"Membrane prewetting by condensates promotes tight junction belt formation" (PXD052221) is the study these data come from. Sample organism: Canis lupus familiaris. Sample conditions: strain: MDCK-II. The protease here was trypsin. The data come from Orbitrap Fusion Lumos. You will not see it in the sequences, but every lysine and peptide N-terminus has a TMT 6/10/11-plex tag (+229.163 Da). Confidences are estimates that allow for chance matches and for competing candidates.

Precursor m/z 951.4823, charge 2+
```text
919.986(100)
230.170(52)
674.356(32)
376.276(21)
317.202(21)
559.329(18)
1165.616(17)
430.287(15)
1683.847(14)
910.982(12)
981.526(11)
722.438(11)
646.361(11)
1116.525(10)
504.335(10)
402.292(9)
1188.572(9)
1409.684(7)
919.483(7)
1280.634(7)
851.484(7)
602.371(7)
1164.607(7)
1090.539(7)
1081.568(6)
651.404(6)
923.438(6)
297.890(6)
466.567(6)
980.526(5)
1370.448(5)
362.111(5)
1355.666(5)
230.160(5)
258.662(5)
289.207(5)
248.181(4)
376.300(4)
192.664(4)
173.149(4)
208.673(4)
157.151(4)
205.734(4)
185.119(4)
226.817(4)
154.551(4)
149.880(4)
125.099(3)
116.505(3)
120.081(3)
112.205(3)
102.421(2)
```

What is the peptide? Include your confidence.
SIEDM(+15.99)TEEAFQK
Assignment confidence: secure

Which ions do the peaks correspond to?
120.08	immonium F
230.17	whole tag
289.21	a1+
317.20	b1+
376.28	y1+
402.29	a2+
430.29	b2+
504.34	y2+
559.33	b3+
646.36	a4+
651.40	y3+
674.36	b4+
722.44	y4+
851.48	y5+
919.48	precursor-CH4SO++
980.53	y6+
1081.57	y7+
1116.53	b8-CH4SO+
1164.61	y8-CH4SO+

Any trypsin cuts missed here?
Count: 0.

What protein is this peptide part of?
Insulin-degrading enzyme (IDE, A0A8I3QBV9), residues 1047 to 1058; it is shared, with other genes numbering 3.

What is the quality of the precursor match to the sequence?
The m/z should be 951.4820 in theory, so the error is +0.3 ppm.

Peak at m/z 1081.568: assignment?
The peak at m/z 1081.568 belongs to y7+, i.e. the last 7 residues (TEEAFQK), charge 1+.